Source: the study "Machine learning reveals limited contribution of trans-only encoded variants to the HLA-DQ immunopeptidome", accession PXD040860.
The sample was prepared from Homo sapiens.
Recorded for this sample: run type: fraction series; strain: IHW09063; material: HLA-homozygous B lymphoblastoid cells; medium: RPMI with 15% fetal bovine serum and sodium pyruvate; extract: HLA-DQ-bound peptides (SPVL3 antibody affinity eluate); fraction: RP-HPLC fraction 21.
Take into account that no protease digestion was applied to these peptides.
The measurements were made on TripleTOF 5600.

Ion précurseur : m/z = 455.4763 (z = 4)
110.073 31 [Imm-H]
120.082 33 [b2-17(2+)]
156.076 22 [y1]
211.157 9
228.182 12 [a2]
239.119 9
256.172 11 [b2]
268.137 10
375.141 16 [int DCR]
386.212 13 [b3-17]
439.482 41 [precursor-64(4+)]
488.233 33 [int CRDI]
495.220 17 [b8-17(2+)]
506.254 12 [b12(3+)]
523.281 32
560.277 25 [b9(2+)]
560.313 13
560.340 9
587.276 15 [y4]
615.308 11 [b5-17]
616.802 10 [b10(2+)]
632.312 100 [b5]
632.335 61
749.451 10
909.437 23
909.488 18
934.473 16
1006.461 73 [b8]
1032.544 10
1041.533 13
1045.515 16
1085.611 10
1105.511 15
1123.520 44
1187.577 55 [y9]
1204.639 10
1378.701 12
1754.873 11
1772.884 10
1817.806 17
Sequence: RVFNDCRDIIQRM(ox)H
P(correct): 0.99
Cleavages seen: 7 of 13
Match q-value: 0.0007
Order not shown by the fragments: R1-V2, F3-D5, C6-D8, Q11-R12